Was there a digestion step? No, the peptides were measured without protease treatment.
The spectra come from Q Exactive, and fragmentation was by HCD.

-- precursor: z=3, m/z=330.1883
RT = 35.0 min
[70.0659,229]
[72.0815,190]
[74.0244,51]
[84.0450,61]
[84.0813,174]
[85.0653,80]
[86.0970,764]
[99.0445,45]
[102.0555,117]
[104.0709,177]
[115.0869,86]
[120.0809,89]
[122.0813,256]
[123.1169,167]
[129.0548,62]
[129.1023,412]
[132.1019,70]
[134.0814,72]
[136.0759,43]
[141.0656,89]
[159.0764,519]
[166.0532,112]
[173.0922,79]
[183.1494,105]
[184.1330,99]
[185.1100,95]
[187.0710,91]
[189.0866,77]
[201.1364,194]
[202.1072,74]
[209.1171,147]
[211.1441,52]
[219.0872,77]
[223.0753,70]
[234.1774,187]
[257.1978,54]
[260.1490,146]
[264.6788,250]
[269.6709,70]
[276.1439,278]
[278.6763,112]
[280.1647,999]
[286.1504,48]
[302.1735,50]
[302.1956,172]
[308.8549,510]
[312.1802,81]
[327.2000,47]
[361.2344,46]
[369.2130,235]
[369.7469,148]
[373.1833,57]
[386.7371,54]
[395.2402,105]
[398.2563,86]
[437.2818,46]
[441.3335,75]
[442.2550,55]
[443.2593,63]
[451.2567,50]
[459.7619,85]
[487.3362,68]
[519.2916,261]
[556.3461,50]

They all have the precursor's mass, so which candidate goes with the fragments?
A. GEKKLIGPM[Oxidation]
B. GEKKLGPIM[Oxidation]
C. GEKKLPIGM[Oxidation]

C, peptide GEKKLPIGM[Oxidation]. Matches among the b and y ions: 5 for A, 5 for B and 7 for C.

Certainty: confident, 99%
Explained peaks: imm P 70.07; imm E-H2O 84.05; imm K-NH3 84.08; imm L/I 86.10; imm E 102.06; a(2) 159.08; y(1) 166.05; b(2) 187.07; y(2) 223.08; b(5)-H2O²⁺ 269.67; b(5)²⁺ 278.68; prec-CH4SO³⁺ 308.85; b(6)²⁺ 327.20; y(4)-CH4SO 369.21; b(4) 443.26; b(5) 556.35